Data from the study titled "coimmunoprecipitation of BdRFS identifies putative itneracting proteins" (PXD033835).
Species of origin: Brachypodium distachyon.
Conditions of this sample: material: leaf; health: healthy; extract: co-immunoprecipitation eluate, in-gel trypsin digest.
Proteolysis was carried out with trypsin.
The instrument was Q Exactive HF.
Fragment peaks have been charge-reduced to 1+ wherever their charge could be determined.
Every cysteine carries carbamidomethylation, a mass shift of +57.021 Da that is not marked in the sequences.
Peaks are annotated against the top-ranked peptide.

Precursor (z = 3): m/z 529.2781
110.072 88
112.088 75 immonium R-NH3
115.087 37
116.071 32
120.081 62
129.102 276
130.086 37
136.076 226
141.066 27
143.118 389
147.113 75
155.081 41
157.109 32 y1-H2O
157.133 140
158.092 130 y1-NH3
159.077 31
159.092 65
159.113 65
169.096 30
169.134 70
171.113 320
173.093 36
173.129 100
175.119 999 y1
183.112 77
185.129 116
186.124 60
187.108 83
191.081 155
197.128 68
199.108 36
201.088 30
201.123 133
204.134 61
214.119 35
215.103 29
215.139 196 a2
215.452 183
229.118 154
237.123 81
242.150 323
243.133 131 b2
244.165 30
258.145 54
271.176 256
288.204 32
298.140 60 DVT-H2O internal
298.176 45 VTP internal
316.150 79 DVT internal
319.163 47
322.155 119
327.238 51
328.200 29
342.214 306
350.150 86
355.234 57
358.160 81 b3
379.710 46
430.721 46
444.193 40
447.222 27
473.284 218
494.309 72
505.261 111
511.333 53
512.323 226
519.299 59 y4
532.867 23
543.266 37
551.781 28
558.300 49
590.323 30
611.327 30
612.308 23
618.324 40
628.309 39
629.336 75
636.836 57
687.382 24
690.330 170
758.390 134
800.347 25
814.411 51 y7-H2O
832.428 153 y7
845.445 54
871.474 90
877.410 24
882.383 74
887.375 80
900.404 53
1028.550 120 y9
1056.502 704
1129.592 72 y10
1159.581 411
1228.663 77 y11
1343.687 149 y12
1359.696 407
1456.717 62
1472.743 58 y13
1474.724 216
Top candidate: IEDVTPVPTDSTRR, 99%
Mods: none
Formula: C66H112N20O25
Calculated monoisotopic mass: 1584.8107 Da
Precursor error: +1.1 ppm
Bond coverage: 8 of 13
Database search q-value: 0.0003
Precursor neutral mass: 1584.812 Da